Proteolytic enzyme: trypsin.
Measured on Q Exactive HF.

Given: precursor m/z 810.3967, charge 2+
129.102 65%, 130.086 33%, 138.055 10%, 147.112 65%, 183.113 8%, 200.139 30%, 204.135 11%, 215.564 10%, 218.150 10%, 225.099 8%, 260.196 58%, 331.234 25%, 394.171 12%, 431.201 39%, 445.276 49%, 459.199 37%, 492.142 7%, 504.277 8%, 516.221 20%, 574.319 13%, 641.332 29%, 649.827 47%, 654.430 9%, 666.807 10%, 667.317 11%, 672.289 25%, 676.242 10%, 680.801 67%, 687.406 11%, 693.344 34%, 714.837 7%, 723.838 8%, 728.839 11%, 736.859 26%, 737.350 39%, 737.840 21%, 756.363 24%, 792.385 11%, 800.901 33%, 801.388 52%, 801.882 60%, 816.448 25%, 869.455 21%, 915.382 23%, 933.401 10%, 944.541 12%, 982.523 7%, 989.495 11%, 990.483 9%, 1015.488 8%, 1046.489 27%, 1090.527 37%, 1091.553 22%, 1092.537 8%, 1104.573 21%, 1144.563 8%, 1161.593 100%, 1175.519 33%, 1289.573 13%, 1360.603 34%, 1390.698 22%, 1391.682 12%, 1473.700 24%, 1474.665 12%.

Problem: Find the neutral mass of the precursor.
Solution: 1618.779 Da, i.e. (m/z − 1.00728) × 2.

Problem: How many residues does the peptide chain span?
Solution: 14 amino acid residues.

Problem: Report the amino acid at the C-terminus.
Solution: Lysine, written K.

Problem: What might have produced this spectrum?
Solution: FSSHGC[+57.0215]KELENALK, near certain, 99%

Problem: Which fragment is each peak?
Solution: y1 (147.112), y2 (260.196), y3 (331.234), y4 (445.276), y5 (574.319), y6 (687.406), y7 (816.448), y8 (944.541), y9 (1104.573), y10 (1161.593), y11 2+ (649.827), y12 2+ (693.344), y13 2+ (736.859), b4 (459.199), b5 (516.221), b6 (676.242), b8 (933.401), b9 (1046.489), b10 (1175.519), b11 (1289.573), b12 (1360.603), b12 2+ (680.801), b13 (1473.700), b13 2+ (737.350), y1-H2O (129.102), y1-NH3 (130.086), y10-NH3 (1144.563), b8-H2O (915.382), b12-NH3 2+ (672.289), b13-NH3 2+ (728.839), a4 (431.201), parent-H2O 2+ (801.388), parent-NH3 2+ (801.882), int(SH) (225.099)
Probable co-eluting peptide: SEDC[+57.0215]FILDHGKDGK, 2+, precursor 810.87. Ions: y2 (204.135), b4 (492.142), y5 (504.277), y6 (641.332), y7 (756.363)